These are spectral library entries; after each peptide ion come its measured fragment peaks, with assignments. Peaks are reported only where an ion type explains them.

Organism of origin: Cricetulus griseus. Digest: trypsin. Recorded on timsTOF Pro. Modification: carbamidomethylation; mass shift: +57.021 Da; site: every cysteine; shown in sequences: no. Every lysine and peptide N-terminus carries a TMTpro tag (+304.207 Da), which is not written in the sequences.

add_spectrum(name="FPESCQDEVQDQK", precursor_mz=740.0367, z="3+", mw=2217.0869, ions=[(452.283, 100.0, "b1"), (822.463, 93.9, "y4"), (678.376, 87.2, "b3"), (765.403, 76.8, "b4"), (1168.529, 73.0, "b7"), (694.404, 72.2, "y3"), (805.434, 70.9, "y4-NH3"), (451.311, 39.5, "y1"), (579.374, 38.0, "y2"), (925.443, 35.1, "b5"), (897.450, 21.1, "a5"), (904.502, 19.3, "y5-NH3"), (562.355, 15.0, "y2-NH3")])
Reliability: very strong

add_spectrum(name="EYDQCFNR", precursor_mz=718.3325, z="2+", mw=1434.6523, ions=[(1435.656, 100.0, "precursor"), (120.080, 16.4, "imm F"), (724.317, 15.6, "y5"), (136.076, 10.9, "imm Y"), (158.091, 5.7, "y1-NH3"), (712.341, 5.5, "b3"), (840.397, 4.3, "b4"), (1002.405, 3.1, "y7"), (707.288, 1.5, "y5-NH3"), (579.223, 1.2, "y4-NH3"), (812.402, 1.1, "a4"), (436.227, 1.1, "y3"), (406.264, 1.1, "a1"), (1261.556, 1.1, "b7")])
Reliability: very strong

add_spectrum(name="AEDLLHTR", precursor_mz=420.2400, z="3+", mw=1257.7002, ions=[(110.072, 100.0, "imm H"), (620.321, 10.4, "b3"), (175.120, 9.4, "y1"), (413.226, 7.5, "y3"), (376.254, 5.7, "b1"), (348.255, 4.4, "a1"), (305.216, 4.3, "cleaved tag"), (505.297, 3.7, "b2"), (477.297, 3.5, "a2"), (395.214, 3.4, "y3-H2O"), (526.309, 2.9, "y4"), (369.207, 1.0, "y6-NH3++")])
Reliability: very strong